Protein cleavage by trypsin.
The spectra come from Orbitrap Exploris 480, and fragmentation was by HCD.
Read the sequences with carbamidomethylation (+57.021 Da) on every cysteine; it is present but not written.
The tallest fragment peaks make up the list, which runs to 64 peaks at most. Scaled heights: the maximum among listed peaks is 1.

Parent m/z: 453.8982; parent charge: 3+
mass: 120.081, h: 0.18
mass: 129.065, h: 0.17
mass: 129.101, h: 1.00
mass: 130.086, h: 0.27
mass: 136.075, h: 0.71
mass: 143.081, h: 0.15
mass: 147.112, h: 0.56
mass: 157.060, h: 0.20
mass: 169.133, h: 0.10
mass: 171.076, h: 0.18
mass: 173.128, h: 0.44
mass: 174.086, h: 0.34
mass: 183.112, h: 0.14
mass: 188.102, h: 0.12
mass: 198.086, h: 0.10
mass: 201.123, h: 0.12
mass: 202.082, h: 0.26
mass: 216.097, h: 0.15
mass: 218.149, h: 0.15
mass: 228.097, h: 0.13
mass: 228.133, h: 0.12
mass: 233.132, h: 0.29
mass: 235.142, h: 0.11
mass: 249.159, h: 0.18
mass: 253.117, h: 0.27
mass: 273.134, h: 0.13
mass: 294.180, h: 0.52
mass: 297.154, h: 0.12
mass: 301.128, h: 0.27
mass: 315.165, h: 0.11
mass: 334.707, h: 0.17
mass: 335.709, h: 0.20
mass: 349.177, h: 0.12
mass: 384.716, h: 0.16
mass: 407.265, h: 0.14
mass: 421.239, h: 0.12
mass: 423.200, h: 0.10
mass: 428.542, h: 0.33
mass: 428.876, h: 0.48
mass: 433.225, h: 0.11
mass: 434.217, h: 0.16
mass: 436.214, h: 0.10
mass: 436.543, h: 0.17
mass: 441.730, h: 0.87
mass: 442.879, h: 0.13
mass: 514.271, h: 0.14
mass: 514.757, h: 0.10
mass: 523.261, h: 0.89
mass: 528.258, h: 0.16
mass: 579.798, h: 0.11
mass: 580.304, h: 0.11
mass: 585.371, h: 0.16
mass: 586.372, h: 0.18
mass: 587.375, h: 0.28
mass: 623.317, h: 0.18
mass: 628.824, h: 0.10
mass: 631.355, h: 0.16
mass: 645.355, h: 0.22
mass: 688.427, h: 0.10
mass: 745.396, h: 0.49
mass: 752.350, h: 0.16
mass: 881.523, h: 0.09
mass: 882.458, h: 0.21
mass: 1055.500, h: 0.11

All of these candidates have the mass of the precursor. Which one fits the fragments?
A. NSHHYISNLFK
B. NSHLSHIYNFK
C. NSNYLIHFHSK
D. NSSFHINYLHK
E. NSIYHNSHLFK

E
Counting the matched b and y ions gives 7 for A, 5 for B, 5 for C, 4 for D and 12 for E.

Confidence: secure
Labelled peaks: immonium F 120.081, y_1-H2O 129.101, y_1-NH3 130.086, immonium Y 136.075, y_1 147.112, int SI-CO 173.128, a_2 174.086, int SI-H2O 183.112, int SI 201.123, b_2 202.082, int YH-CO 273.134, y_2 294.180, b_3-H2O 297.154, int YH 301.128, b_3 315.165, y_8+++ 349.177, y_3 407.265, y_7++ 441.730, y_8++ 523.261, y_9++ 579.798, y_9++ isotope 580.304, y_10++ 623.317, y_5 631.355, y_6 745.396, y_7 882.458